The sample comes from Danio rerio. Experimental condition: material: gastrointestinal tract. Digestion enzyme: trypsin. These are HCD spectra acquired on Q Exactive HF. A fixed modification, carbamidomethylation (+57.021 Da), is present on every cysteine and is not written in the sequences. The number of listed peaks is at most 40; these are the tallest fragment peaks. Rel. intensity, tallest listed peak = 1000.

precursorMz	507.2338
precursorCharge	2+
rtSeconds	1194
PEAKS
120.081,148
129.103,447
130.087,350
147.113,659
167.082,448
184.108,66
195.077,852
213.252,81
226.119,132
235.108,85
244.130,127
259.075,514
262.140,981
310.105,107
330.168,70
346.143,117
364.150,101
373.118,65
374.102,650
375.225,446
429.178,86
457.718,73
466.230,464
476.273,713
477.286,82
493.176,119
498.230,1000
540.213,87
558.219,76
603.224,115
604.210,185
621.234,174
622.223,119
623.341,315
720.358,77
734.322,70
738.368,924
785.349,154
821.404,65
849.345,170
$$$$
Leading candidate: QM[+15.9949]DFTLDK - 99%
Modified residues: oxidation on M2
Chemical formula: C43H68N10O16S
Share of listed intensity explained: 72%
Bond coverage: 6 of 7
Source protein: Sucrase-isomaltase, intestinal (si, A0AC58HWA7)
Position in protein: 1244-1251
Species: Danio rerio
Residues whose order the peaks leave open: Q1-M2
Ion assignments:
147.113	y1
262.140	y2
375.225	y3
476.273	y4
623.341	y5
738.368	y6
129.103	y1-H2O
130.087	y1-NH3
244.130	y2-H2O
720.358	y6-H2O
821.404	y7-CH4SO
259.075	b2-NH3
373.118	b3-H2O
374.102	b3-NH3
621.234	b5-H2O
622.223	b5-NH3
734.322	b6-H2O
849.345	b7-H2O
498.230	prec-H2O++
330.168	internal-TLD
346.143	internal-DFT-H2O
364.150	internal-DFT
120.081	imm. F